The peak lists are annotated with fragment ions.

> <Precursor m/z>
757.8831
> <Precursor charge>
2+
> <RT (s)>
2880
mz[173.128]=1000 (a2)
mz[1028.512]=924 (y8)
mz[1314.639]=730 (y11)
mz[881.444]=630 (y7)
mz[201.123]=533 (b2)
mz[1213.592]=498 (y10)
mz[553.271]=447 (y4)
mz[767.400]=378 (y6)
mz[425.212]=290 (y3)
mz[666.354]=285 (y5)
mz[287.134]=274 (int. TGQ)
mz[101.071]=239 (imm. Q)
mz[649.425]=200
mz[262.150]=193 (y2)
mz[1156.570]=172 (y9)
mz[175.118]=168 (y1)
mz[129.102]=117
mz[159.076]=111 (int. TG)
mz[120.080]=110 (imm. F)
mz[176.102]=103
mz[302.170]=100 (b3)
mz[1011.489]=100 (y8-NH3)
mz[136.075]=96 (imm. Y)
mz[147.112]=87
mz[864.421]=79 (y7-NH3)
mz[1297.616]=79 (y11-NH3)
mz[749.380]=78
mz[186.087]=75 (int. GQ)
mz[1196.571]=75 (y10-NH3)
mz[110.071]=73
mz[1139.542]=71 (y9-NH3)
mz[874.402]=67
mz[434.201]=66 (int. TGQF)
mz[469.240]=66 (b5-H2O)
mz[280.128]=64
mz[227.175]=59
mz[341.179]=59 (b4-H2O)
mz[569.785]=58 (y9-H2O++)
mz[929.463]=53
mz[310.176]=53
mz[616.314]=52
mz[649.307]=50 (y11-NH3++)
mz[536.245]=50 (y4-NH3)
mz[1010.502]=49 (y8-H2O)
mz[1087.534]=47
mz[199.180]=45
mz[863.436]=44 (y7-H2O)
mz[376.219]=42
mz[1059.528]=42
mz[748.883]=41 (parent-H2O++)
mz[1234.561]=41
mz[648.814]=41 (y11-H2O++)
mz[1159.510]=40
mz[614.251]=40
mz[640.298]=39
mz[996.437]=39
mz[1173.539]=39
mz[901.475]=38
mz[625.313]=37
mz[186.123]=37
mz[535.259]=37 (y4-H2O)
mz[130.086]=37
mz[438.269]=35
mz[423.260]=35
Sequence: TVTGQFNTIQYSR, very strong, 99%
Modified residues: none
Chemical formula: C66H103N19O22
Theoretical neutral mass: 1513.7525 Da
Mass error: -0.6 ppm
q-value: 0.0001
Protein match: HNH endonuclease (VC_A0441, Q9KMC3)
Location: 49-61
Observed mass: 1513.752 Da
Residues whose order the peaks leave open: T1-V2

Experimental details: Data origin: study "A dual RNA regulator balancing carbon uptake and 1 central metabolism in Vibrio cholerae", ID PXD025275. Sample species: Vibrio cholerae O1 biovar El Tor str. N16961. Sample conditions: material: cell lysate immunoprecipitate; genotype: wild type with SPA-tagged vcdP over-expression plasmid; treatment: anti-FLAG pull-down; medium: LB; time: mid-log phase. Digest: trypsin. MS instrument: Q Exactive Plus | fragmentation: HCD.